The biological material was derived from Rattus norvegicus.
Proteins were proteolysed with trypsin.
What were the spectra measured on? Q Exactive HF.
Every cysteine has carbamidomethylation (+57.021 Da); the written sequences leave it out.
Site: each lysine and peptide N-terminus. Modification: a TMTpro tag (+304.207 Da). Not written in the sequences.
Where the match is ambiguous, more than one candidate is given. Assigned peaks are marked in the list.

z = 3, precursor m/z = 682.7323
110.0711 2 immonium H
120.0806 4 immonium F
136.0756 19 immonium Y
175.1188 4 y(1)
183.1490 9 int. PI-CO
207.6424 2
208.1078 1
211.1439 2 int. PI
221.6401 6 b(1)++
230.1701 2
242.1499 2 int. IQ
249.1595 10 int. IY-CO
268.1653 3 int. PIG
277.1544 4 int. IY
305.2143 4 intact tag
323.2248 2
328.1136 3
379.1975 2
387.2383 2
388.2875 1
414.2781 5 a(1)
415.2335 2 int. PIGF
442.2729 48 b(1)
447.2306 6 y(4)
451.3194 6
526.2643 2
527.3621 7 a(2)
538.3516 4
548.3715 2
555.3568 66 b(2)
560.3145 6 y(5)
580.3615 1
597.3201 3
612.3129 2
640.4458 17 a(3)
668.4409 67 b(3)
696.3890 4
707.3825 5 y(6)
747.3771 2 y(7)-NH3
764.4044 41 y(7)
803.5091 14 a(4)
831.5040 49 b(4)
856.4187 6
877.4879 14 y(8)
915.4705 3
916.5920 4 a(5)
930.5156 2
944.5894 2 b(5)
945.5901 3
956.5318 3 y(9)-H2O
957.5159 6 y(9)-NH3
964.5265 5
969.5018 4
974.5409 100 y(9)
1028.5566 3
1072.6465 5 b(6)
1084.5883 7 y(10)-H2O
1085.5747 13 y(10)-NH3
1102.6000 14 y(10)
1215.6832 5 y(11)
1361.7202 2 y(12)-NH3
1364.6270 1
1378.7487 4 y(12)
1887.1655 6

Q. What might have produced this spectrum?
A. HIIYIQPIGFLGNTR [confident]

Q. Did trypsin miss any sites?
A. Zero missed sites.